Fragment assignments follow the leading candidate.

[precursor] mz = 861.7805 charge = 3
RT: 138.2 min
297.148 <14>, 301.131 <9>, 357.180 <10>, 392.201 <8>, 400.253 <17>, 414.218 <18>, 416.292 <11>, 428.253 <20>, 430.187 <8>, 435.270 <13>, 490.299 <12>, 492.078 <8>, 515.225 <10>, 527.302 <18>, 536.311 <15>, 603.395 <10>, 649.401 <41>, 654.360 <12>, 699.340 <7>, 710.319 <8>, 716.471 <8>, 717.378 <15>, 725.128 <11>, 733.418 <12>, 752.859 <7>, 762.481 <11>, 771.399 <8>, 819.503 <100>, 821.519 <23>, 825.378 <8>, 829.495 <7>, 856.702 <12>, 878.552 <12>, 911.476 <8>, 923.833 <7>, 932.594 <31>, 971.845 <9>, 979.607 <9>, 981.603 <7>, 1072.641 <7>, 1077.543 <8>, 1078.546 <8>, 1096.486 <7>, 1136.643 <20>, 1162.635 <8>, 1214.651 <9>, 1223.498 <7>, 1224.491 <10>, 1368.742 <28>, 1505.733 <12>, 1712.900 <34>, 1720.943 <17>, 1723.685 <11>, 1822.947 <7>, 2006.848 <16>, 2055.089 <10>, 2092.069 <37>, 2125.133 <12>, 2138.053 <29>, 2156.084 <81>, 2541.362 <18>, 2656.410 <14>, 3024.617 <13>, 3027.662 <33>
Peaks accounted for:
a4: 400.253
b4: 428.253
y3: 435.270
y4: 536.311
y5: 649.401
y6: 762.481
y7: 819.503
y8: 932.594
y10-CH4SO: 1072.641
y19²⁺: 1078.546
y10: 1136.643
y19-CH4SO: 2092.069
y19-H2O: 2138.053
y19: 2156.084
Interpretation: VTNIPQGM(ox)VTDQFGM(ox)IGLLTFIR [0.90]
Elemental formula: C115H187N29O34S2
Monoisotopic mass: 2582.3237 Da
Explained intensity: 42%
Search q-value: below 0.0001
Neutral mass: 2582.320 Da
Residues the ladder does not order: V1-I4, P5-F13, G14-M15, F21-R23

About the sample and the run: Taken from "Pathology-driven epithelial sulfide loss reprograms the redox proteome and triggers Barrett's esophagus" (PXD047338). Taxonomy: Homo sapiens. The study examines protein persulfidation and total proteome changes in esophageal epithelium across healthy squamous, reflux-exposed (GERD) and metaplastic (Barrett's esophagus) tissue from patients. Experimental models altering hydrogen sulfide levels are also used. The sample: material: esophageal biopsy. Proteins were digested with trypsin. Instrument = timsTOF Pro 2.